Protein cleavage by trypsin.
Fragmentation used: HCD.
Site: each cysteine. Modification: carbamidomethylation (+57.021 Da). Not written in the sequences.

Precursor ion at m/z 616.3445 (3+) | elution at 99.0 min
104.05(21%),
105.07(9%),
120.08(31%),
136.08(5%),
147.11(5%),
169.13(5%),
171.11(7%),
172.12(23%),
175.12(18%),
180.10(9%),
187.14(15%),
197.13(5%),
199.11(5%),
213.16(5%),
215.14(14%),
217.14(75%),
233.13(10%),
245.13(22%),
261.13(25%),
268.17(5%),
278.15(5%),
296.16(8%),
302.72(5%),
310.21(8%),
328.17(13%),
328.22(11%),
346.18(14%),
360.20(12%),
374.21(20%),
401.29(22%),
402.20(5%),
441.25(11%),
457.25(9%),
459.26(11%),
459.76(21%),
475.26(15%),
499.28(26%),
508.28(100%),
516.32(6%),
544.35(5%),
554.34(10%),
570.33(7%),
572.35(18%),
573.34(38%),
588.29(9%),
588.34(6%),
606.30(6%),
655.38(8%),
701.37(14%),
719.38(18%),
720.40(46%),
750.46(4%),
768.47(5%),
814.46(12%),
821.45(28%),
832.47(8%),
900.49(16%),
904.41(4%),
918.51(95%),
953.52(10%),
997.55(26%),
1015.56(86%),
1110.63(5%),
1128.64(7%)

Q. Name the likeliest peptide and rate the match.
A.
- MLTLLM(+15.99)LPPTFGDLLR: 0.98

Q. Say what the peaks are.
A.
y1 +R	175.12
y3 +LL	401.29
y4 +D	516.32
y5 +G	573.34
y6 +F	720.40
y7 +T	821.45
y8 +P	918.51
y8^2+	459.76
y9 +P	1015.56
y9^2+	508.28
y10 +L	1128.64
b2 +ML	245.13
b3 +T	346.18
b4 +L	459.26
b5 +L	572.35
b6 +M(+15.99)	719.38
b7 +L	832.47
y8-18	900.49
y9-18	997.55
y9-18^2+	499.28
y10-18	1110.63
b3-18	328.17
b4-18	441.25
b5-18	554.34
b6-64	655.38
b6-18	701.37
b7-64	768.47
b7-18	814.46
a2	217.14
a5	544.35
internal PT-28	171.11
internal LT-28	187.14
internal LT-18	197.13
internal PT	199.11
internal LT	215.14
internal LM(+15.99)-28	233.13
internal LM(+15.99)	261.13
internal PPT-18	278.15
internal PPT	296.16
internal LTL-18	310.21
internal LTL	328.22
internal LLM(+15.99)	374.21
internal TLLM(+15.99)	475.26
Imm-M	104.05
Imm-F	120.08